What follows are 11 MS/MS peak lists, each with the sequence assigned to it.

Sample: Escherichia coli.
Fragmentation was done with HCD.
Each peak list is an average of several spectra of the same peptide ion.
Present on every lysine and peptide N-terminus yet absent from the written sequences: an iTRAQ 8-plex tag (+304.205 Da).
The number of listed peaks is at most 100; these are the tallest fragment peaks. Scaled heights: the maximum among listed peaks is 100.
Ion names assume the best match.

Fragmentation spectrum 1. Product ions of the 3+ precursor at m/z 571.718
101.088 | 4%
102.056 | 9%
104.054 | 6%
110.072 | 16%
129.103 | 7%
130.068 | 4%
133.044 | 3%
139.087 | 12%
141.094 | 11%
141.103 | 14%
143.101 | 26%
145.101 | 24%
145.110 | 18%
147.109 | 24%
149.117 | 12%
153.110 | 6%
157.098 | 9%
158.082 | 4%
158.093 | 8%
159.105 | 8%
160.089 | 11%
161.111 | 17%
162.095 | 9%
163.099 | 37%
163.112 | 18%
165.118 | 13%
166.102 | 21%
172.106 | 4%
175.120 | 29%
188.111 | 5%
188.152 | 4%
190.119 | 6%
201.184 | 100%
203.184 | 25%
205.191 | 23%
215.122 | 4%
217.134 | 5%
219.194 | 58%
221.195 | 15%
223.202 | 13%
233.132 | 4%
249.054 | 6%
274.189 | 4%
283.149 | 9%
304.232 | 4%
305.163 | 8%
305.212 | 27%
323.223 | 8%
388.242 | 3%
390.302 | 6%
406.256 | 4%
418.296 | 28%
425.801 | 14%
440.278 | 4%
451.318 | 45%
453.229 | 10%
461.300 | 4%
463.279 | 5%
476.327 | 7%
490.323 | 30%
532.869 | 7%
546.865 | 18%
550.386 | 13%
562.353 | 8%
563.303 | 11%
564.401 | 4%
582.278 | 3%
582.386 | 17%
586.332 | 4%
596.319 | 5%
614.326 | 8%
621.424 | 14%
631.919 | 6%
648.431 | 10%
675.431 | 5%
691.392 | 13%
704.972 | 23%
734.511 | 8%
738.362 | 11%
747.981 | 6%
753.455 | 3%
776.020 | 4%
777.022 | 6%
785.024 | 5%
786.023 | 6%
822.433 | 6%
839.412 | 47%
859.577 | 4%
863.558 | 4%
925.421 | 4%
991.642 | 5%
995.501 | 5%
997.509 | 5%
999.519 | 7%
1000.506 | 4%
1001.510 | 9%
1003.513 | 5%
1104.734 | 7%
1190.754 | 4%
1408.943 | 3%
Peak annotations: 451.32: y1+ +K, 550.39: y2+ +V, 621.42: y3+ +A, 734.51: y4+ +L, 863.56: y5+ +E, 648.43: y6++ +K, 418.30: b1+ +I, 425.80: b2++ +K, 490.32: b3++ +E, 546.87: b4++ +L, 582.39: b5++ +A, 631.92: b6++ +V, 390.30: a1+, 102.06: imm E, 305.21: intact tag
Sequence: IKELAVK (confidence 99%)
Modifications: only the fixed ones; Formula: C58[13C]21H141N18[15N]3O19; Calculated mass: 1712.1328 Da; Residues the ladder does not order: none

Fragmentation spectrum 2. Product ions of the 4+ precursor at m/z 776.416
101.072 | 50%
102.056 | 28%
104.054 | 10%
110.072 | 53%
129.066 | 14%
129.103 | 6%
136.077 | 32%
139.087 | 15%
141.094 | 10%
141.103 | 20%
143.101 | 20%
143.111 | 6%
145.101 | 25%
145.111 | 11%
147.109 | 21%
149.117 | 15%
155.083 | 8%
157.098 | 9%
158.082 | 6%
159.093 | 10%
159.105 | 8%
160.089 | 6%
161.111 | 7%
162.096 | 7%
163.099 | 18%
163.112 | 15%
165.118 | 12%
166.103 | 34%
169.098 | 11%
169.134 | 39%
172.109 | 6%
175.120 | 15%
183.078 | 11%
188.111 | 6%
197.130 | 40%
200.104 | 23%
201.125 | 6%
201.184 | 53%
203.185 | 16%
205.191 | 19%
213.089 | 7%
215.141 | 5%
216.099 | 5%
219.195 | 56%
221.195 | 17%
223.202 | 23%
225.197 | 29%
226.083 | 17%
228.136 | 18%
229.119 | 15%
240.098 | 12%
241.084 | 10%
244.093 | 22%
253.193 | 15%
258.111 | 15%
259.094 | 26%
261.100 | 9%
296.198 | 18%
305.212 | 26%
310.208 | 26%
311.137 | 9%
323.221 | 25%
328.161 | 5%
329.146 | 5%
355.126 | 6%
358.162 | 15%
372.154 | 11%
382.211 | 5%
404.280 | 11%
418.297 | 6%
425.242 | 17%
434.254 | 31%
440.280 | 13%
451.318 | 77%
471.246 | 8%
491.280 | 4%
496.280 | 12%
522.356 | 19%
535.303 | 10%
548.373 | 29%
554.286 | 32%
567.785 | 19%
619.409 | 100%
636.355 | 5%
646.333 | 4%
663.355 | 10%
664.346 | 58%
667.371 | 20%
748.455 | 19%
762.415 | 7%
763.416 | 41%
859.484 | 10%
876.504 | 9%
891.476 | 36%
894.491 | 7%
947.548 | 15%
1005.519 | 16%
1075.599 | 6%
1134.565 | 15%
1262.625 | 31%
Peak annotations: 451.32: y1+ +K, 522.36: y2+ +A, 619.41: y3+ +P, 310.21: y3++, 748.46: y4+ +E, 876.50: y5+ +Q, 947.55: y6+ +A, 1075.60: y7+ +Q, 434.25: b1+ +E, 535.30: b2+ +T, 664.35: b3+ +E, 763.42: b4+ +V, 891.48: b5+ +Q, 1005.52: b6+ +N, 1134.57: b7+ +E, 1262.63: b8+ +Q, 859.48: y5-NH3+, 646.33: b3-H2O+, 636.36: a3+, 296.20: int PVV, 311.14: int AQE-H2O, 328.16: int QAQ, 329.15: int AQE, 358.16: int VEE, 372.15: int QNE, 425.24: int PVVE, 471.25: int VEEI, 554.29: int PVVEE, 667.37: int PVVEEI, 101.07: imm Q, 102.06: imm E, 305.21: intact tag
Sequence: ETEVQNEQPVVEEIVQAQEPAK (confidence 99%)
Modifications: only the fixed ones; Formula: C120[13C]14H220N34[15N]2O47; Calculated mass: 3101.6342 Da; Residues the ladder does not order: P9-V15

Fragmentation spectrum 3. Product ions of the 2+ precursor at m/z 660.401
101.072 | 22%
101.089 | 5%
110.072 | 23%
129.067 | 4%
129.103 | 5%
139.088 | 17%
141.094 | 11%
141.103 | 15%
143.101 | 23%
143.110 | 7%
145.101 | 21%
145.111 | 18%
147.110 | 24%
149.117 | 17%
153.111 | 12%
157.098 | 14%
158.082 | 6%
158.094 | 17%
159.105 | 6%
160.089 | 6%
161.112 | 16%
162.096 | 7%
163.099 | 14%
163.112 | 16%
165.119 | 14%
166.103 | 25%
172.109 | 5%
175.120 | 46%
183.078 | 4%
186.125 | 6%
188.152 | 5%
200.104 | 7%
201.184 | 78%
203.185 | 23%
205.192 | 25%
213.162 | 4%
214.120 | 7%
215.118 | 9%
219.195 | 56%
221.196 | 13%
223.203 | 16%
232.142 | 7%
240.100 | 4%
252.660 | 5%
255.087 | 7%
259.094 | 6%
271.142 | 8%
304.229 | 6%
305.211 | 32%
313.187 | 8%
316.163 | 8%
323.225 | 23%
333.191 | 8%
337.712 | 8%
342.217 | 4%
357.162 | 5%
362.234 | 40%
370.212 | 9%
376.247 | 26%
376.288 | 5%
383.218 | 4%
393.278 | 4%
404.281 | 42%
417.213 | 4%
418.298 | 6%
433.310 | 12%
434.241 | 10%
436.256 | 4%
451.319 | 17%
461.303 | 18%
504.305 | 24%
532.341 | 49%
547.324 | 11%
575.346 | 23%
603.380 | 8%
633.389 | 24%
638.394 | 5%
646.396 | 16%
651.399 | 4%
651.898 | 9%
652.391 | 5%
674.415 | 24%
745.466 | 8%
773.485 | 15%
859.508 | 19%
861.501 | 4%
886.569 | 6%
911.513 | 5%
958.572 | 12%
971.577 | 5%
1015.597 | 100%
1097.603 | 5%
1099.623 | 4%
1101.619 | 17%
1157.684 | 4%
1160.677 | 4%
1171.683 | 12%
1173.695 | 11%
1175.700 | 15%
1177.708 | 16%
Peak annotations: 175.12: y1+ +R, 232.14: y2+ +G, 333.19: y3+ +T, 434.24: y4+ +T, 547.32: y5+ +L, 646.40: y6+ +V, 745.47: y7+ +V, 859.51: y8+ +N, 958.57: y9+ +V, 362.23: b1+ +G, 461.30: b2+ +V, 575.35: b3+ +N, 674.42: b4+ +V, 773.49: b5+ +V, 886.57: b6+ +L, 158.09: y1-NH3+, 215.12: y2-NH3+, 316.16: y3-NH3+, 417.21: y4-NH3+, 433.31: a2+, 651.40: p-H2O++, 651.90: p-NH3++, 313.19: int VNV, 305.21: intact tag, 652.39: p-NH3++ 13C
Sequence: GVNVVLTTGR (confidence 99%)
Modifications: only the fixed ones; Formula: C50[13C]7H102N17[15N]O17; Calculated mass: 1318.7876 Da; Residues the ladder does not order: none

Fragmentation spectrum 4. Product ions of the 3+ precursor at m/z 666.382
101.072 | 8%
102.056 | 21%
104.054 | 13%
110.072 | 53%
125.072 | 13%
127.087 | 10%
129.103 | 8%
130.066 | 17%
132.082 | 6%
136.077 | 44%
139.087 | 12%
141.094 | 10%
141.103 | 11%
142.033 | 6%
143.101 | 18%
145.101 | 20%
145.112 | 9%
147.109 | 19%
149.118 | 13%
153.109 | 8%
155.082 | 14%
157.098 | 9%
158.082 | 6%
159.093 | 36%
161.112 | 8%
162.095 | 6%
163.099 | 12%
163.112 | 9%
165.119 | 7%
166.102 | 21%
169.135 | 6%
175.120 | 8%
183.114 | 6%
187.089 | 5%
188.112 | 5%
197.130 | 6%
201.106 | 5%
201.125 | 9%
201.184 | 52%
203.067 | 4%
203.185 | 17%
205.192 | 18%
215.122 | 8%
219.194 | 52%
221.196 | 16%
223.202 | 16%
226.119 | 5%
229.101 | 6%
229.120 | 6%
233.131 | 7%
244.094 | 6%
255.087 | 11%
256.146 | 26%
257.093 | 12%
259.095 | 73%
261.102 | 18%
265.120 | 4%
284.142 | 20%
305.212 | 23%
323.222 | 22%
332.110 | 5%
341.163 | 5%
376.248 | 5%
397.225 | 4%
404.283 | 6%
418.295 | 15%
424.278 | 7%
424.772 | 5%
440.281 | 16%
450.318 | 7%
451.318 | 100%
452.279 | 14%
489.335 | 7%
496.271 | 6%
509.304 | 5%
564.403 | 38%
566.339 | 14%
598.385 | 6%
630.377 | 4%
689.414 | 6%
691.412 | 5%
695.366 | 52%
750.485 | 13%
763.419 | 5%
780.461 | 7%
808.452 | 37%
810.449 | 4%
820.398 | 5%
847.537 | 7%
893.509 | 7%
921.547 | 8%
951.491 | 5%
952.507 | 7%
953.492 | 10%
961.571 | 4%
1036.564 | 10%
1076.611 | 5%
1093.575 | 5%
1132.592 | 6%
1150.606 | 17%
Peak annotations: 451.32: y1+ +K, 564.40: y2+ +L, 750.49: y3+ +W, 847.54: y4+ +P, 424.28: y4++, 961.57: y6+ +GG, 1076.61: y7+ +D, 452.28: b1+ +F, 509.30: b2+ +G, 695.37: b4+ +GE, 808.45: b5+ +L, 921.55: b6+ +I, 1036.56: b7+ +D, 1093.58: b8+ +G, 1150.61: b9+ +G, 1132.59: b9-H2O+, 780.46: a5+, 244.09: int GGE, 341.16: int GPW, 397.23: int PWL, 102.06: imm E, 159.09: imm W, 305.21: intact tag
Sequence: FGGELIDGGPWLK (confidence 99%)
Modifications: only the fixed ones; Formula: C80[13C]14H145N21[15N]2O24; Calculated mass: 1996.1243 Da; Residues the ladder does not order: G3-E4

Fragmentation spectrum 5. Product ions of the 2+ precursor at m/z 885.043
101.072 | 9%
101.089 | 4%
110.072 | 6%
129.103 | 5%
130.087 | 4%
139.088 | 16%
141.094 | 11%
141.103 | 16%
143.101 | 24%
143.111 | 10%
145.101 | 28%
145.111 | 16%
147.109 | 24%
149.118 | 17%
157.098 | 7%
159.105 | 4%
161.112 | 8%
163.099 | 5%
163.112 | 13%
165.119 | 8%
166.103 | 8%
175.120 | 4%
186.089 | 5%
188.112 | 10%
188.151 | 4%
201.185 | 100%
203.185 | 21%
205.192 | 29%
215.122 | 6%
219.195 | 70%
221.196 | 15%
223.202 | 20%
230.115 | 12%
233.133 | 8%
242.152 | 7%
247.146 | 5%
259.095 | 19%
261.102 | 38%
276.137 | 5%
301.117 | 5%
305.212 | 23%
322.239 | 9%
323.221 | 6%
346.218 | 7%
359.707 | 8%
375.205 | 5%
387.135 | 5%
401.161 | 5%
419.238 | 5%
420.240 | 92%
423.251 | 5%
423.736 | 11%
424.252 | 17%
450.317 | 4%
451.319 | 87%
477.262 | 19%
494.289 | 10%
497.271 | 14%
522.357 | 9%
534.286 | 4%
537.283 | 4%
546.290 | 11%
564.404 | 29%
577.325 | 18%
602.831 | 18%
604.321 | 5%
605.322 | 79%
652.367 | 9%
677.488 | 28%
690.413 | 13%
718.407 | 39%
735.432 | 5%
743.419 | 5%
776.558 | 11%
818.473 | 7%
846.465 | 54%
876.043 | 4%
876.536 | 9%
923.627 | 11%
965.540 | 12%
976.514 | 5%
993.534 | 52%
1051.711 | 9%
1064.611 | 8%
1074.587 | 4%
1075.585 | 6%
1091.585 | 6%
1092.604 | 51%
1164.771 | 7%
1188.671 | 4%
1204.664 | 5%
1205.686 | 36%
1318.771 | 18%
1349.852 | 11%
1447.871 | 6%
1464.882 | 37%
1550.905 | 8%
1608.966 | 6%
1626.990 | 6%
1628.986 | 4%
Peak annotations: 451.32: y1+ +K, 564.40: y2+ +L, 677.49: y3+ +L, 776.56: y4+ +V, 923.63: y5+ +F, 1164.77: y7+ +IQ, 1349.85: y9+ +GQ, 420.24: b1+ +D, 477.26: b2+ +G, 605.32: b3+ +Q, 718.41: b4+ +I, 846.47: b5+ +Q, 993.53: b6+ +F, 1092.60: b7+ +V, 1205.69: b8+ +L, 1318.77: b9+ +L, 976.51: b6-NH3+, 1074.59: b7-H2O+, 1075.59: b7-NH3+, 1188.67: b8-NH3+, 577.33: a3+, 690.41: a4+, 818.47: a5+, 965.54: a6+, 1064.61: a7+, 876.04: p-H2O++, 876.54: p-NH3++, 186.09: int GQ, 242.15: int QI, 247.15: int FV, 276.14: int QF, 375.21: int QFV, 101.07: imm Q, 305.21: intact tag
Sequence: DGQIQFVLLK (confidence 99%)
Modifications: only the fixed ones; Formula: C68[13C]14H137N19[15N]2O21; Calculated mass: 1768.0708 Da; Residues the ladder does not order: none

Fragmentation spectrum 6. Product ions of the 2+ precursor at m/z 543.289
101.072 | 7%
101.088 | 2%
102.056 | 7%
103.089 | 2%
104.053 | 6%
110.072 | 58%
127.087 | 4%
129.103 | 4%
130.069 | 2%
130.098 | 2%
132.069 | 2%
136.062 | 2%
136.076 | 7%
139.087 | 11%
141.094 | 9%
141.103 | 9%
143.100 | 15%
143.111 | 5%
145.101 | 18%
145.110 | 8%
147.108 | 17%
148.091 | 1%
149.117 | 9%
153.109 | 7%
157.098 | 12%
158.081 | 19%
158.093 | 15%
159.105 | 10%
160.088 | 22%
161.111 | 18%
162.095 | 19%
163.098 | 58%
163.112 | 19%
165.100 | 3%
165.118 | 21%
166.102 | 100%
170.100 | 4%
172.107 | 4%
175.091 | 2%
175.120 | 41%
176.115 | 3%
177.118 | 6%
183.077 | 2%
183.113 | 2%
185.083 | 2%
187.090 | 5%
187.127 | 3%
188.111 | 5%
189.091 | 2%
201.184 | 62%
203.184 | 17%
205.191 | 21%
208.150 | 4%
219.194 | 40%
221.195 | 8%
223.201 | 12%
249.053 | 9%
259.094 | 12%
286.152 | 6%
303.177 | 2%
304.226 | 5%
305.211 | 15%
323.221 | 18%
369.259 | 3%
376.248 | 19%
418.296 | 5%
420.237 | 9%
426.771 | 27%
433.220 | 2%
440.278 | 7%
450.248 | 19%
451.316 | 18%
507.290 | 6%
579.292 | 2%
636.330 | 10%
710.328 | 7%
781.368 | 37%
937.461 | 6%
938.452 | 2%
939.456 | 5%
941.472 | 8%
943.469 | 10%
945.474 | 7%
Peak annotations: 175.12: y1+ +R, 303.18: y3+ +GA, 450.25: y4+ +F, 579.29: y5+ +E, 710.33: y6+ +M, 376.25: b1+ +A, 507.29: b2+ +M, 636.33: b3+ +E, 158.09: y1-NH3+, 286.15: y3-NH3+, 433.22: y4-NH3+, 102.06: imm E, 104.05: imm M, 305.21: intact tag
Sequence: AMEFGAR (confidence 90%)
Modifications: only the fixed ones; Formula: C40[13C]7H76N13[15N]O13S; Calculated mass: 1084.5642 Da; Residues the ladder does not order: G5-A6

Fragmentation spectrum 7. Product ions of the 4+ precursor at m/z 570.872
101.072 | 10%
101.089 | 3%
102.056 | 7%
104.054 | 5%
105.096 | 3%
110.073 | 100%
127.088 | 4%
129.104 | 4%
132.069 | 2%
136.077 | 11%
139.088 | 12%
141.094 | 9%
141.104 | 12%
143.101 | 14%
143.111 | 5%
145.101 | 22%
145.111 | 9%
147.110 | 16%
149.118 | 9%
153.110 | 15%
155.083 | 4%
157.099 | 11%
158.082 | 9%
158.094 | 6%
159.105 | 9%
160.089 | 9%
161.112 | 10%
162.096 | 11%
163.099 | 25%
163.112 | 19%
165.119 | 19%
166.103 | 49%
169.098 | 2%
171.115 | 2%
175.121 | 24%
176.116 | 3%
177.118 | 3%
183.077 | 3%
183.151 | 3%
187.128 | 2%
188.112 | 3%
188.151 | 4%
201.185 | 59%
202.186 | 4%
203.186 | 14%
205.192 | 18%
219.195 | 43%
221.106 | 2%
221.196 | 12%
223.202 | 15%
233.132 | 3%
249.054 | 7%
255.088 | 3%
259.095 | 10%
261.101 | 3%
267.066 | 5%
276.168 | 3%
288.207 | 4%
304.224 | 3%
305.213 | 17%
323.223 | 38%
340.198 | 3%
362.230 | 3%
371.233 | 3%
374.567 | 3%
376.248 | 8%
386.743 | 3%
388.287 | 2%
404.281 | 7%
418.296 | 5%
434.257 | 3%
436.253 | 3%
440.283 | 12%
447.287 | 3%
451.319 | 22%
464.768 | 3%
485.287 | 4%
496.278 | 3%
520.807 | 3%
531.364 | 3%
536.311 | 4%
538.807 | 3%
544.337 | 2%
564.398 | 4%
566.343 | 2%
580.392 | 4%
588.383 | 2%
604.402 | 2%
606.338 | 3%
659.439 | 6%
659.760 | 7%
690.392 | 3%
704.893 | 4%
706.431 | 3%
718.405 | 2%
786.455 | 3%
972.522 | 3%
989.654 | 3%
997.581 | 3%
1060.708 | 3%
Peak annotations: 175.12: y1+ +R, 1060.71: y7+, 580.39: y8++ +V, 531.36: y9+++ +K, 376.25: b1+ +A, 447.29: b2+ +A, 158.09: y1-NH3+, 305.21: intact tag
Sequence: AAGANKVAVIKAVR (confidence 90%)
Modifications: only the fixed ones; Formula: C81[13C]21H182N29[15N]3O25; Calculated mass: 2279.4569 Da; Residues the ladder does not order: G3-N5, A8-V13

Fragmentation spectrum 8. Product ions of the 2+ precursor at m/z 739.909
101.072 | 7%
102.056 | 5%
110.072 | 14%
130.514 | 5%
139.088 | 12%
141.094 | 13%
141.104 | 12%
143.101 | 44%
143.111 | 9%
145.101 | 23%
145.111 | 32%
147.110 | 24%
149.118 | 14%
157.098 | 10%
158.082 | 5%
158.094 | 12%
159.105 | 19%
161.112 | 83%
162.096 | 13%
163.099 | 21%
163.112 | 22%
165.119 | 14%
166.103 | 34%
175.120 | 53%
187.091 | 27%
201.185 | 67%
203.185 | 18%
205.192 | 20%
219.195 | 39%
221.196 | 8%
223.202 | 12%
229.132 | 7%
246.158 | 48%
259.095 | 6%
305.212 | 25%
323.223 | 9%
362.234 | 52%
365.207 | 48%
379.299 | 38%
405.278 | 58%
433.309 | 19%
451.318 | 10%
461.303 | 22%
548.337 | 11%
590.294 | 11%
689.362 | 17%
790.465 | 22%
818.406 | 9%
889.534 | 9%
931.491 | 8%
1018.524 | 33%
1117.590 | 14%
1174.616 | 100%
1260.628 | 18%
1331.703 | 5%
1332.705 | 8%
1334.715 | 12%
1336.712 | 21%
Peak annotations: 175.12: y1+ +R, 246.16: y2+ +A, 590.29: y5+ +SQE, 689.36: y6+ +V, 818.41: y7+ +E, 931.49: y8+ +L, 1018.52: y9+ +S, 1117.59: y10+ +V, 362.23: b1+ +G, 461.30: b2+ +V, 548.34: b3+ +S, 790.47: b5+ +LE, 889.53: b6+ +V, 158.09: y1-NH3+, 229.13: y2-NH3+, 433.31: a2+, 101.07: imm Q, 102.06: imm E, 305.21: intact tag
Sequence: GVSLEVSQEAR (confidence 99%)
Modifications: only the fixed ones; Formula: C55[13C]7H107N18[15N]O22; Calculated mass: 1477.8043 Da; Residues the ladder does not order: S7-E9

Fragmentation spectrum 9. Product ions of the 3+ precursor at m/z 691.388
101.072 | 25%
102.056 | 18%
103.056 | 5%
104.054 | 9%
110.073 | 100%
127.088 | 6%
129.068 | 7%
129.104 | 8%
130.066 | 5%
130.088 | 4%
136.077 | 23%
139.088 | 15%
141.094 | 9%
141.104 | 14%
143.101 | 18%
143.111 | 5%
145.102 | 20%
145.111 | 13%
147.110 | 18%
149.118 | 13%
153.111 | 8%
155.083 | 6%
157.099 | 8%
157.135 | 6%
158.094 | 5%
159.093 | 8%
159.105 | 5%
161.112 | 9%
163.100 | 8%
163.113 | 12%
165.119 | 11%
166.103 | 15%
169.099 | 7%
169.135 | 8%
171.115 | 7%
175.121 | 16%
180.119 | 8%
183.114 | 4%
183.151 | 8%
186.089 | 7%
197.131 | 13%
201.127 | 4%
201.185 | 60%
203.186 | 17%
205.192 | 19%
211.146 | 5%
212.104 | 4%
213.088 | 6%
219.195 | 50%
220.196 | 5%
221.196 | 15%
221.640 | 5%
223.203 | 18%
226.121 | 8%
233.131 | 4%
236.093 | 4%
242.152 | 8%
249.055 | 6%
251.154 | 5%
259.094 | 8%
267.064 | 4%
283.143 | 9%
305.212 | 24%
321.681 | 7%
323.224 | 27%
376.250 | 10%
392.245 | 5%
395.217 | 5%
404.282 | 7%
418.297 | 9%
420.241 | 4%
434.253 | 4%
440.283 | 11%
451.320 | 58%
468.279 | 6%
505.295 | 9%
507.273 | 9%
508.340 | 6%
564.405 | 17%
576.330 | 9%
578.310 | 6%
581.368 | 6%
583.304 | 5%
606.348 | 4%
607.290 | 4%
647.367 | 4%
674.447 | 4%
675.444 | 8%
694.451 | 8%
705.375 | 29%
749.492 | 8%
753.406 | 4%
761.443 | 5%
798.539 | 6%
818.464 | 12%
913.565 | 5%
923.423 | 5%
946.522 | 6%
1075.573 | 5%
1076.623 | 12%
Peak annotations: 451.32: y1+ +K, 564.41: y2+ +L, 749.49: y4+ +GQ, 376.25: b1+ +A, 505.30: b2+ +E, 576.33: b3+ +A, 705.38: b4+ +E, 818.46: b5+ +L, 946.52: b6+ +Q, 1075.57: b7+ +E, 674.45: y3-H2O+, 675.44: y3-NH3+, 101.07: imm Q, 102.06: imm E, 305.21: intact tag
Sequence: AEAELQETFGQLK (confidence 99%)
Modifications: only the fixed ones; Formula: C78[13C]14H150N22[15N]2O29; Calculated mass: 2071.1411 Da; Residues the ladder does not order: T8-F9, G10-Q11

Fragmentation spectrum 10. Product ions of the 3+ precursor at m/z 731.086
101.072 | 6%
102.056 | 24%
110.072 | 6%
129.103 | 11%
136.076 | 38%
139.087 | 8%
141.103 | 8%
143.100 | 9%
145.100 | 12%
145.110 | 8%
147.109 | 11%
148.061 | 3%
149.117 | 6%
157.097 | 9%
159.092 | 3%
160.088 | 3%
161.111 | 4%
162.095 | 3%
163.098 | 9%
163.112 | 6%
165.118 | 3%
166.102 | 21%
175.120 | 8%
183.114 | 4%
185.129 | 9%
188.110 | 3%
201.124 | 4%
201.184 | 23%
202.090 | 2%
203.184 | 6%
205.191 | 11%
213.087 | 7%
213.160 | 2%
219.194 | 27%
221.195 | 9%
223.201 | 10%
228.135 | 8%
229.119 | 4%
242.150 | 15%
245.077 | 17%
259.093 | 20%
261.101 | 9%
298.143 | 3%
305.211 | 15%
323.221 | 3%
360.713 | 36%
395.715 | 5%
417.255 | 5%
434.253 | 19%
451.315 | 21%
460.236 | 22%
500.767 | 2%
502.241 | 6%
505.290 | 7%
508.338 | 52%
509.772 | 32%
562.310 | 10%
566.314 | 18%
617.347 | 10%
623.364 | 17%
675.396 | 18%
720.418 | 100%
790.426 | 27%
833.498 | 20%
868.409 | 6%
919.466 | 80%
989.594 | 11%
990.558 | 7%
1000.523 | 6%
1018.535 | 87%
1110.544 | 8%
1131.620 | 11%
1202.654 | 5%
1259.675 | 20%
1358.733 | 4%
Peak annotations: 451.32: y1+ +K, 508.34: y2+ +G, 623.36: y3+ +D, 720.42: y4+ +P, 360.71: y4++, 833.50: y5+ +L, 417.26: y5++, 989.59: y7+ +GV, 434.25: b1+ +E, 505.29: b2+ +A, 562.31: b3+ +G, 675.40: b4+ +I, 790.43: b5+ +D, 919.47: b6+ +E, 1018.54: b7+ +V, 1131.62: b8+ +I, 1202.65: b9+ +A, 1259.68: b10+ +G, 1358.73: b11+ +V, 1000.52: b7-H2O+, 129.10: int GV-CO, 157.10: int GV, 185.13: int IA, 201.12: int ID-CO, 213.09: int PD, 213.16: int VI, 228.14: int AGV, 229.12: int ID, 242.15: int AGI, 245.08: int DE, 102.06: imm E, 305.21: intact tag
Sequence: EAGIDEVIAGVLPDGK (confidence 99%)
Modifications: only the fixed ones; Formula: C83[13C]14H163N23[15N]2O31; Calculated mass: 2190.2357 Da; Residues the ladder does not order: none

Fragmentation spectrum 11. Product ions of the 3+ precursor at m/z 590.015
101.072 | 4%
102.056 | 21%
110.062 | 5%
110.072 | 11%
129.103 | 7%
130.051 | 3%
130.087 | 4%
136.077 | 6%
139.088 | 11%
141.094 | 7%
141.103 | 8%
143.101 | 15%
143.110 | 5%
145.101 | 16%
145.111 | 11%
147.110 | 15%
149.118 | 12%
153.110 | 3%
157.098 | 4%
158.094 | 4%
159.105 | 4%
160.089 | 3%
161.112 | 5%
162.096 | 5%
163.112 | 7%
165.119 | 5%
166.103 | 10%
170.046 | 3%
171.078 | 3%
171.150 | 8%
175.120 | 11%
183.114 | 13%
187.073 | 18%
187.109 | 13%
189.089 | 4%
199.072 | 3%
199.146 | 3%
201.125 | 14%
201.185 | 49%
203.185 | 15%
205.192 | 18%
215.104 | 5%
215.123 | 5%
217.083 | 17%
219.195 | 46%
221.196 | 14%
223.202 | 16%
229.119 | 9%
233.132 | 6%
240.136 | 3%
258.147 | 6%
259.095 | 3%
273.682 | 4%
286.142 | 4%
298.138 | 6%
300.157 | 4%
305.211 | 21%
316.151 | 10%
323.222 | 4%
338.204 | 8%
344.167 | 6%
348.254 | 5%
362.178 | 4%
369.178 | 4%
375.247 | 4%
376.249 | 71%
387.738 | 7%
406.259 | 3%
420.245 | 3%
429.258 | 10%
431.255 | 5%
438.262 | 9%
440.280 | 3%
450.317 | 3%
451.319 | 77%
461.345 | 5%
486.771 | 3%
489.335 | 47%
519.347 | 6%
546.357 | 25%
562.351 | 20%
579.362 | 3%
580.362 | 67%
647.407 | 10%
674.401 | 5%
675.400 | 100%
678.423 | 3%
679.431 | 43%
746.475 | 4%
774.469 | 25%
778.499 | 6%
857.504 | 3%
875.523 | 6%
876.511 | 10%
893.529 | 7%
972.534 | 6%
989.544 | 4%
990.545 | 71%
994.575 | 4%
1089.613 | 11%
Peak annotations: 451.32: y1+ +K, 580.36: y2+ +E, 679.43: y3+ +V, 778.50: y4+ +V, 893.53: y5+ +D, 994.58: y6+ +T, 376.25: b1+ +A, 489.34: b2+ +I, 546.36: b3+ +G, 675.40: b4+ +E, 774.47: b5+ +V, 875.52: b6+ +T, 990.55: b7+ +D, 1089.61: b8+ +V, 562.35: y2-H2O+, 438.26: y5-H2O++, 857.50: b6-H2O+, 972.53: b7-H2O+, 348.25: a1+, 461.35: a2+, 647.41: a4+, 746.48: a5+, 171.15: int VV-CO, 183.11: int VT-H2O, 187.07: int GE, 187.11: int DV-CO, 189.09: int TD-CO, 199.07: int TD-H2O, 199.15: int VV, 201.13: int VT, 215.10: int DV, 217.08: int TD, 229.12: int EV, 286.14: int GEV, 298.14: int VTD-H2O, 300.16: int IGE, 316.15: int VTD, 102.06: imm E, 305.21: intact tag
Sequence: AIGEVTDVVEK (confidence 99%)
Modifications: only the fixed ones; Formula: C64[13C]14H134N18[15N]2O25; Calculated mass: 1767.0239 Da; Residues the ladder does not order: none